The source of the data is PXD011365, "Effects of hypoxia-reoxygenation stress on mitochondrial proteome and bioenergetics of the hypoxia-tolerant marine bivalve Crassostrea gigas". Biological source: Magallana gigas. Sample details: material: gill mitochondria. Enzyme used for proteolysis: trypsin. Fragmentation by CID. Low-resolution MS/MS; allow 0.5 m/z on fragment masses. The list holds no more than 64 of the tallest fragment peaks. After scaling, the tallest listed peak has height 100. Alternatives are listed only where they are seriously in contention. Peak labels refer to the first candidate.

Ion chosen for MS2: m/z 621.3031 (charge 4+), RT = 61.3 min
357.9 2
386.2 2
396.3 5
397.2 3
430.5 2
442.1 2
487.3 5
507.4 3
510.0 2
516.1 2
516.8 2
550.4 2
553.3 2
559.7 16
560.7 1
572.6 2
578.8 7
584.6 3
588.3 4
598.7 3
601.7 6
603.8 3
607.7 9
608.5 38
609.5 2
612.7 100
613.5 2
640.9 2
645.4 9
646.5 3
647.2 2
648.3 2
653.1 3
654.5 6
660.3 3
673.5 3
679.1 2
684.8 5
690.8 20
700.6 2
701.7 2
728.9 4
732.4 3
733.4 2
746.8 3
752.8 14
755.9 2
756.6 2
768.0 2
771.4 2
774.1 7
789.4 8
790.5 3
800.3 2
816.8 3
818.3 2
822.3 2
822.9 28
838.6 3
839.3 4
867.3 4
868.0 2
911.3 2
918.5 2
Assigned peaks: 487.3 [y5], 588.3 [y6 +T], 645.4 [y7 +G], 732.4 [y8 +S], 789.4 [y9 +G], 918.5 [y10 +E], 654.5 [y13 2+ +ELF], 690.8 [y19 3+], 752.8 [y21 3+ +AD], 771.4 [y9-H2O], 396.3 [b4-H2O], 559.7 [b14-H2O 3+ or b14-NH3 3+], 607.7 [b16-H2O 3+ or b16-NH3 3+], 646.5 [y7 13C], 790.5 [y9 13C]
Proposed sequence: QVADIYGHYKELFEGSGTGPGEK
Estimated confidence: secure, 99%
Formula: C111H164N28O37 | Monoisotopic mass: 2481.1812 Da | Precursor error: +0.8 ppm | Explained intensity: 27% | Cleavages seen: 9 of 22 | Neutral mass: 2481.183 Da